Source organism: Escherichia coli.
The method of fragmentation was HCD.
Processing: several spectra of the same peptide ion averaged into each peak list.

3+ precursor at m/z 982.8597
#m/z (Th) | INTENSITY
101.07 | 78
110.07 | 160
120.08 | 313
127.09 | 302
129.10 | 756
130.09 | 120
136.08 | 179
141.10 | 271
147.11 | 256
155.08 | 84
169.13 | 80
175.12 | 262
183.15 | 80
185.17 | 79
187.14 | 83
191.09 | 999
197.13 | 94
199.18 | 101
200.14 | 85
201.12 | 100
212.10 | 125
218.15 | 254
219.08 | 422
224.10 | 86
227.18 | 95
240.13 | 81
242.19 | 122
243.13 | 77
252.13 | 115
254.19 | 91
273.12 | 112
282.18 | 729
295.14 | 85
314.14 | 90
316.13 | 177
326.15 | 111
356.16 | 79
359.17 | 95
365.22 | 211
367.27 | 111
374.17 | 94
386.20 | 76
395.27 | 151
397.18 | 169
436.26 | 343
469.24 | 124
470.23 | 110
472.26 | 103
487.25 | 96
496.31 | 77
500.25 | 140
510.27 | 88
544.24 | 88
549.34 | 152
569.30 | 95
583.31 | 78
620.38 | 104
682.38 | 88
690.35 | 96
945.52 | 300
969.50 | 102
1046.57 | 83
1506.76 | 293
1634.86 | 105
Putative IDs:
1. M[+15.9949]APALLTGN[+0.9840]TIVIKPSEFTPNNAIAFAK | high
Formula: C134H216N32O40S | Matched intensity: 68% | Cleavages seen: 13 of 27 | Protein: Lactaldehyde dehydrogenase (aldA, P25553) | Position in protein: 163-190 | Organism: Escherichia coli | Order not shown by the fragments: M1-A2, A4-L5, L6-I13, P15-F18, P20-N22
Labelled peaks:
  191.09 a2
  129.10 y1-H2O
  282.18 internal-PAL
  219.08 b2
  436.26 y4
  120.08 F immonium
  945.52 y9
  1506.76 y14
  147.11 y1
  218.15 y2
  365.22 y3
  316.13 b3
  397.18 internal-PNNA
  549.34 y5
  395.27 internal-PALL
  500.25 b5
  212.10 internal-PN
  242.19 internal-IK
  130.09 y1-NH3
  252.13 b3-CH4SO
  326.15 internal-PNN
  1634.86 y15
  620.38 y6
  472.26 a5
  199.18 internal-LL-CO
  201.12 y2-NH3
  227.18 internal-LL
  314.14 internal-PSE
  510.27 internal-PNNAI
  200.14 y2-H2O
  155.08 b2-CH4SO
  1046.57 y10
  240.13 internal-APA
  496.31 internal-PALLT